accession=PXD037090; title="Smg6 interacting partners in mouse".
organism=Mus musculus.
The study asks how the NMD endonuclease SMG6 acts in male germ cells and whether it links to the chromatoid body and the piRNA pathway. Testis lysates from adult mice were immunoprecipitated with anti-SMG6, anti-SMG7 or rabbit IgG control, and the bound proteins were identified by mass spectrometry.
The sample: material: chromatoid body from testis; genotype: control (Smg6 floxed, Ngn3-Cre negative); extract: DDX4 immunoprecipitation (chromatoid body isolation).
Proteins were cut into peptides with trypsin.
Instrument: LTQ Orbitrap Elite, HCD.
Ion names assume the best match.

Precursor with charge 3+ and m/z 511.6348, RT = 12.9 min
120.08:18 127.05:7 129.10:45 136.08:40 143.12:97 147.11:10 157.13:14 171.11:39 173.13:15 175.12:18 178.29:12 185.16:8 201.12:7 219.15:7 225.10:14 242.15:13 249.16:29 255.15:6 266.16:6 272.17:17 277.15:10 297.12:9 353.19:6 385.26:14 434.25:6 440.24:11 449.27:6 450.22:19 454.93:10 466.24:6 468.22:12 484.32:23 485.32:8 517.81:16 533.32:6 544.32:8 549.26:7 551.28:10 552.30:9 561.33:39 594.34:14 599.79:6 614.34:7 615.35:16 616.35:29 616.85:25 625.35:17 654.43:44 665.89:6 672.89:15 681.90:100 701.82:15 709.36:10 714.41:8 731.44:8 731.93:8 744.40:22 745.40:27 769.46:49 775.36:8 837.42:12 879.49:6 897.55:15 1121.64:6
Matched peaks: y1 175.12, y2 272.17, y3 385.26, y4 484.32, y6 654.43, y7 769.46, y8 897.55, y9²⁺ 517.81, y10 1121.64, y10²⁺ 561.33, y11²⁺ 625.35, y12²⁺ 681.90, y12³⁺ 454.93, b2 171.11, b8²⁺ 440.24, y2-NH3 255.15, y11-H2O²⁺ 616.35, y11-NH3²⁺ 616.85, y12-H2O²⁺ 672.89, a2 143.12, int SH 225.10, int LQ 242.15, int HK 266.16, int SHK 353.19, int LQSH 466.24
Top hit: AVLQSHKN[+0.9840]GIVLPR
Probability correct: 99%
Modifications: deamidation on N8 | Molecular formula: C68H117N21O19 | Matched intensity: 56% | Source protein: Tudor domain-containing protein 7 (Tdrd7, Q8K1H1) | Protein positions: 13-26 | Neutral mass: 1531.883 Da | Stretches of unproven order: A1-V2, G9-I10